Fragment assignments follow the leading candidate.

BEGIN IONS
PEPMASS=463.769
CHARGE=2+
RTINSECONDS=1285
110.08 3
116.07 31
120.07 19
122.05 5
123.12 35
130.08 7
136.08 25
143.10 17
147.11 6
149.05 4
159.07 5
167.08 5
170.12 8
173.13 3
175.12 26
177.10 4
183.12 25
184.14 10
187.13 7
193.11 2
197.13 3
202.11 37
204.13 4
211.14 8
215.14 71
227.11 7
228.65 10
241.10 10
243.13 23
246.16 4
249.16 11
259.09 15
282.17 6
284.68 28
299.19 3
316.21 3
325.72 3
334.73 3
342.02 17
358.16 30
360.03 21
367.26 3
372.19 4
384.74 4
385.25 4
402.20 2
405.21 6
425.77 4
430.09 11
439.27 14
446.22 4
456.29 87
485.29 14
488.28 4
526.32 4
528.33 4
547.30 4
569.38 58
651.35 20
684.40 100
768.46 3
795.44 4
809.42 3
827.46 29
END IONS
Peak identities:
175.12 y1 +R
456.29 y4 +PLA
569.38 y5 +I
684.40 y6 +D
827.46 y7 +E(me)
243.13 b2 +VE(me)
439.27 y4-NH3
215.14 a2
259.09 internal E(me)D
Best candidate: VE(me)DIPLAR
Probability: 0.90
Intensity explained: 45%
Cleavages seen: 5 of 7
Protein: Apolipoprotein B-100 (APOB, P04114)
Taxon: Homo sapiens
Measured neutral mass: 925.523 Da
Order not fixed by the main ion series: P5-A7

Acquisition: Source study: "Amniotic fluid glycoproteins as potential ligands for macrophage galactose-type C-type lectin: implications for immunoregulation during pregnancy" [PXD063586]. The sample comes from Homo sapiens. Digestion: trypsin. These spectra were measured on Orbitrap Exploris 480.